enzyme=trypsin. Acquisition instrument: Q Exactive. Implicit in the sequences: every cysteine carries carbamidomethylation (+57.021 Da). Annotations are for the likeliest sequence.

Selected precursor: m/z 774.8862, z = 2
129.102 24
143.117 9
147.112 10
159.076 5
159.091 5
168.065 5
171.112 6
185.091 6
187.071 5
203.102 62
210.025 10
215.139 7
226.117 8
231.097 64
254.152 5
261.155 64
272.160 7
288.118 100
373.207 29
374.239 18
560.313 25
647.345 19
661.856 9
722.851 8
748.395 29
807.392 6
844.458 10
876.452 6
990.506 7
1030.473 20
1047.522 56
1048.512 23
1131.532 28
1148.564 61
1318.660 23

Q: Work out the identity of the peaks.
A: y1 at 147.11 | y2 at 261.16 | y3 at 374.24 | y4 at 560.31 | y5 at 647.35 | y6 at 748.40 | y7 at 876.45 | y9 at 1047.52 | y10 at 1148.56 | y12 at 1318.66 | b2 at 231.10 | b3 at 288.12 | y1-18 at 129.10 | y10-17 at 1131.53 | a2 at 203.10 | int(GL-28) at 143.12 | int(TG) at 159.08 | int(GL) at 171.11 | int(EG) at 187.07 | int(LT) at 215.14 | int(GLT) at 272.16 | immonium W at 159.09

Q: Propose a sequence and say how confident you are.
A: TEGLTGNQTSWINK (confidence 99%)

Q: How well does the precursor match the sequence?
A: Error -0.1 ppm vs. calculated m/z 774.8863.

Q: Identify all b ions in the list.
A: b2 and b3.

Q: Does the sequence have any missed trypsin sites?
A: Missed cleavages: none.

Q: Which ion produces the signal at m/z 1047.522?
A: The m/z 1047.522 peak is y9, meaning the last 9 residues (GNQTSWINK), charge 1+.